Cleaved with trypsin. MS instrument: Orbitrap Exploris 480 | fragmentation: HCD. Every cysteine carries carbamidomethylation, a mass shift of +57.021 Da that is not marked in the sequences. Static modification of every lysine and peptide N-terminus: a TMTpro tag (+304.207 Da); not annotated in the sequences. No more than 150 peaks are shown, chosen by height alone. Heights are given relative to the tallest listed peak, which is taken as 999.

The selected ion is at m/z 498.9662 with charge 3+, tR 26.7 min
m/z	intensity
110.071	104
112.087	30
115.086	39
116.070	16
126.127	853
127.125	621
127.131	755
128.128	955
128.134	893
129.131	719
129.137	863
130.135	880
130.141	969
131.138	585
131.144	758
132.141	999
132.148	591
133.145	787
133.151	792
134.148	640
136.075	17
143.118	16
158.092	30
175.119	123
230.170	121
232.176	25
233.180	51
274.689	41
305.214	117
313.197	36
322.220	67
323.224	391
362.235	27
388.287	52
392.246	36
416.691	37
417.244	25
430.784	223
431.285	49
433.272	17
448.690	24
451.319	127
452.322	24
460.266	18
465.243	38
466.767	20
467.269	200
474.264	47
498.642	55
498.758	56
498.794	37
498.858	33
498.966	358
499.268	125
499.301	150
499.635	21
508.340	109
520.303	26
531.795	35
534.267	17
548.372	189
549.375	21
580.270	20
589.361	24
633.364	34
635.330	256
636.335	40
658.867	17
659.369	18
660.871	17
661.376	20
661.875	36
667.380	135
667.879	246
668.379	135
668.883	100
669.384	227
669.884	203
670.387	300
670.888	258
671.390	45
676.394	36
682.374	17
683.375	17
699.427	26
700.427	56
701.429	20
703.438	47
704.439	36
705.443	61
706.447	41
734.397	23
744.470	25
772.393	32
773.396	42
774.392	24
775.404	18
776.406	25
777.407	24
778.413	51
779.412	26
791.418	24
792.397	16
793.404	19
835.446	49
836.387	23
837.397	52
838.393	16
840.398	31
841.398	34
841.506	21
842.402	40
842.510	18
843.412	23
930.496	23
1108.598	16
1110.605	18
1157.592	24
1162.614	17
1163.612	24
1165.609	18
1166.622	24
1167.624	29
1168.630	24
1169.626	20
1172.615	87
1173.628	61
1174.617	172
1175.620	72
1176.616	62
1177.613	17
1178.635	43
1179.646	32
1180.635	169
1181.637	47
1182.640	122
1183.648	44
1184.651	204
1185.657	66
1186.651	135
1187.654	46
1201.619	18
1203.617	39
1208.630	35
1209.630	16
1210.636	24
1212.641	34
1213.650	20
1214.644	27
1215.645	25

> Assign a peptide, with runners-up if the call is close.
1. SQDVGRPK | 99%

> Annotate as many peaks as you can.
y1 +K 451.319
y2 +P 548.372
y2++ 274.689
y5++ +VGR 430.784
b1 +S 392.246
b2 +Q 520.303
b3 +D 635.330
b4 +V 734.397
b5 +G 791.418
b6++ +R 474.264
y4-NH3 744.470
b6-NH3 930.496
prec+++ 498.966
immonium R-NH3 112.087
whole tag 305.214
tag reporter 126.127
tag reporter 127.125
tag reporter 127.131
tag reporter 128.128
tag reporter 128.134
tag reporter 129.131
tag reporter 129.137
tag reporter 130.135
tag reporter 130.141
tag reporter 131.138
tag reporter 131.144
tag reporter 132.141
tag reporter 132.148
tag reporter 133.145
tag reporter 133.151
tag reporter 134.148
y5++ 13C 431.285
y1 13C 452.322
prec+++ 13C 499.301
prec+++ 13C2 499.635
y2 13C 549.375
b3 13C 636.335